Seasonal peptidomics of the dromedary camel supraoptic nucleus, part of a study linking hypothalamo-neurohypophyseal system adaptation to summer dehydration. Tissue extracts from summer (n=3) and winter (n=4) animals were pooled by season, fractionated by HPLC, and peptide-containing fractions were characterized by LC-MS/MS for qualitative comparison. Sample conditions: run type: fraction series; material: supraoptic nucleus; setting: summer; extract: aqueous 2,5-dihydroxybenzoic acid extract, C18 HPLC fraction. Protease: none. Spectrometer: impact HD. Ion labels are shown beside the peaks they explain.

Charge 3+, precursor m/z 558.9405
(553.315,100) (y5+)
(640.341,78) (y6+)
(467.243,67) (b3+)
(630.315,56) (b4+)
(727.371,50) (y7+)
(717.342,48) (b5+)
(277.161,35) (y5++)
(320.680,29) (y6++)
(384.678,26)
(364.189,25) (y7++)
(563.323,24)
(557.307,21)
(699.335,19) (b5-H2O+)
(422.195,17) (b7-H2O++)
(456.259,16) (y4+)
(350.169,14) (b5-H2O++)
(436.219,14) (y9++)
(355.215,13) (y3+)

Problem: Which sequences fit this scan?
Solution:
  RFYYSSGSSSPTHAK	high, 99%

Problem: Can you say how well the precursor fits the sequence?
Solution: The theoretical value, m/z 558.9339, yields a relative error of +11.9 ppm.

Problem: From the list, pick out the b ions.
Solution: b3, b4 and b5.

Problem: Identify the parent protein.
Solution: Claudin-11 (Claudin-11, A0A5N4EK57), residues 266 to 280.